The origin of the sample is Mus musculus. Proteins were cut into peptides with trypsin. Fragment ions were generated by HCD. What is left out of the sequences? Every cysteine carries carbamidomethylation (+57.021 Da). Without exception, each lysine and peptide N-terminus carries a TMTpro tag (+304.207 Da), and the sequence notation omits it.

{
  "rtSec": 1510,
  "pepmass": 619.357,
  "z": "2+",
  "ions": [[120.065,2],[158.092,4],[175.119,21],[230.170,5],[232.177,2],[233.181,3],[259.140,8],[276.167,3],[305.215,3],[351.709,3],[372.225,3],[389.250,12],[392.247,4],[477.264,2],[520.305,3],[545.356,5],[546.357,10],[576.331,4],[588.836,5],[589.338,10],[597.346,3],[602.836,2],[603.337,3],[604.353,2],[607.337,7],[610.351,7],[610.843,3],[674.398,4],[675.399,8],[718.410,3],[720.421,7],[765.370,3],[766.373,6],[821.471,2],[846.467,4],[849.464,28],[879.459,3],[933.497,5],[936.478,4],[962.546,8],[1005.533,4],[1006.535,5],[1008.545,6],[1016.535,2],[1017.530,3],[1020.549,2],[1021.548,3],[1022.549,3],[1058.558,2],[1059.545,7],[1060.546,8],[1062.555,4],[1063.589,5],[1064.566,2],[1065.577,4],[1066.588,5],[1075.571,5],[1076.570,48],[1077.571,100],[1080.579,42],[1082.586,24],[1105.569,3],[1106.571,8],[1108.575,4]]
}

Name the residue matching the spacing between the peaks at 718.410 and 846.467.
The match is glutamine (Q): gap 128.057, residue mass 128.059.

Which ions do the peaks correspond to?
y(1)-NH3 158.09 | y(1) 175.12 | y(2)-NH3 259.14 | y(2) 276.17 | whole tag 305.22 | y(3)-NH3 372.23 | y(3) 389.25 | b(1) 392.25 | b(2) 520.31 | b(3) 607.34 | parent-H2O²⁺ 610.35 | parent-NH3²⁺ 610.84 | y(6) 718.41 | b(4) 720.42 | a(5) 821.47 | y(7) 846.47 | b(5) 849.46 | b(6) 962.55 | b(7) 1063.59

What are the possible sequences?
SQSLEITR, probability 99%

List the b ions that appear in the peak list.
b1, b2, b3, b4, b5, b6 and b7.

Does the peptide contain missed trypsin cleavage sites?
Count: 0.

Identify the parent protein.
General vesicular transport factor p115 (Uso1, Q9Z1Z0), residues 803 to 810.